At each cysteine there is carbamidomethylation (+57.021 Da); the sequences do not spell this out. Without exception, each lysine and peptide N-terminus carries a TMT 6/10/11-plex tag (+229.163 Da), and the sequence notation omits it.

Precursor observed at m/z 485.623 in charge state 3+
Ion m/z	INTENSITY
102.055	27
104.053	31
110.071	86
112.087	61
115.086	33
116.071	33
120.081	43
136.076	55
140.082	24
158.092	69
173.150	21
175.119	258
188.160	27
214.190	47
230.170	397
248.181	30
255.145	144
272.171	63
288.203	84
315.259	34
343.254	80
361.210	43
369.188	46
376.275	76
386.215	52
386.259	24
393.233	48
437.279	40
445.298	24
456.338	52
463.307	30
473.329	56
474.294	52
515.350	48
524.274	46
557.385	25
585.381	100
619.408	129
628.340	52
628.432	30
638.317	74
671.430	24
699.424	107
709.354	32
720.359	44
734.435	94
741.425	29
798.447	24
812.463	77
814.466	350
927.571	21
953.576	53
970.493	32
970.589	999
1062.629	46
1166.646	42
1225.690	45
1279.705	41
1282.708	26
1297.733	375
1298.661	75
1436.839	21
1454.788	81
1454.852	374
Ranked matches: {"YMNATLKR": "strong"}
PTMs: only the fixed ones
Calculated monoisotopic mass: 1453.8481 Da
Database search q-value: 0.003
Species: Homo sapiens
Stretches of unproven order: T5-K7
Ion assignments:
mz,ion
104.053,immonium M
112.087,immonium R-NH3
136.076,immonium Y
158.092,y1-NH3
175.119,y1
230.170,intact tag
393.233,b1
515.350,y2-NH3
524.274,b2
628.432,y3-NH3
638.317,b3
709.354,b4
1062.629,y7
1454.852,precursor

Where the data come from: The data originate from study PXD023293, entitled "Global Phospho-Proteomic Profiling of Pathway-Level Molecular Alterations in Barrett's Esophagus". The material is from Homo sapiens. Experimental condition: material: esophageal biopsy; multiplexed: Barrett's esophagus, paired adjacent normal and non-Barrett's control biopsies. The peptides come from proteins digested with trypsin. Analysis was carried out on Q Exactive HF-X. Fragment m/z values are singly charged equivalents where a charge could be assigned, and as recorded otherwise.